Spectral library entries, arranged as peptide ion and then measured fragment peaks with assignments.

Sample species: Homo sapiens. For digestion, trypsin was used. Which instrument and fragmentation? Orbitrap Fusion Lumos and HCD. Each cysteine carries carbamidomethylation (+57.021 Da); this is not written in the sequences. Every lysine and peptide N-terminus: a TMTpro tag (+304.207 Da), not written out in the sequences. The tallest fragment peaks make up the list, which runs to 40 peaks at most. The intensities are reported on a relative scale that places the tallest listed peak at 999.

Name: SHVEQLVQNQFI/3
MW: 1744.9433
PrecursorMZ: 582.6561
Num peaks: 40
110.071 37 imm H
120.081 373 imm F
178.408 351
225.098 26
226.082 82
243.109 73 internal-QN
265.157 43 b2^2
279.170 111 y2
305.215 32 tag ion
314.691 39 b3^2
323.225 29
379.212 134 b4^2
387.725 63
429.244 70
440.283 31
442.740 41
443.241 999 b5^2
451.320 68
485.786 162
499.282 35
499.783 769 b6^2
508.342 93
529.305 96 b2
535.320 48
548.373 31
549.317 207 b7^2
557.831 28
579.378 73
613.346 89 b8^2
622.300 45
628.374 68 b3
670.367 37 b9^2
726.363 108
734.396 29 b10^2
757.415 82 b4
839.446 58
885.473 57 b5
998.557 80 b6
1036.525 39
1097.625 62 b7
Estimated confidence: 99%

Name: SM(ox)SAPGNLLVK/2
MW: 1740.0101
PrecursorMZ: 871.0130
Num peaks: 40
178.407 999
178.414 52
199.787 12
228.608 12
230.170 30
305.215 23 tag ion
392.245 20 b1
451.321 103 y1
494.833 13
550.390 30 y2
605.360 12
626.315 13 b3
633.354 39 b4-CH4SO
637.385 17
663.473 26 y3
665.856 12
669.357 15 a4
697.353 52 b4
807.454 362
839.014 274 p-CH4SO^2
862.500 12 p-NH3^2
863.504 14
929.479 23
1014.548 12 b8-CH4SO
1044.674 106 y7
1078.552 16 b8
1122.988 15
1127.636 17 b9-CH4SO
1191.636 19 b9
1226.705 27 b10-CH4SO
1269.203 13
1444.491 12
1501.862 14
1514.890 15
1516.882 24
1519.895 22
1521.900 40
1579.894 19
1580.877 19
1585.895 21
Estimated confidence: 99%

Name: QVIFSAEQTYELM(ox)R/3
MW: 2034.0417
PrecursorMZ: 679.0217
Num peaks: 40
120.081 322 imm F
175.119 91 y1
178.406 999
178.413 297
217.097 90
240.098 54
323.217 72
371.240 58 y3-CH4SO
431.261 58
433.273 408 b1
435.239 67 y3
500.284 55 y4-CH4SO
504.347 74 a2
522.815 73
532.342 721 b2
564.281 87 y4
565.803 91
645.426 627 b3
663.346 180 y5-CH4SO
727.344 107 y5
764.393 173 y6-CH4SO
792.494 158 b4
828.392 81 y6
828.449 73
861.517 95 b5-H2O
875.429 49
876.429 52
879.528 53 b5
892.452 151 y7-CH4SO
898.448 56
950.564 53 b6
956.450 56 y7
1003.485 52
1012.490 64
1021.495 136 y8-CH4SO
1024.568 62
1079.603 53 b7
1179.562 67 y10-CH4SO
1326.633 70 y11-CH4SO
1822.029 62
Estimated confidence: 99%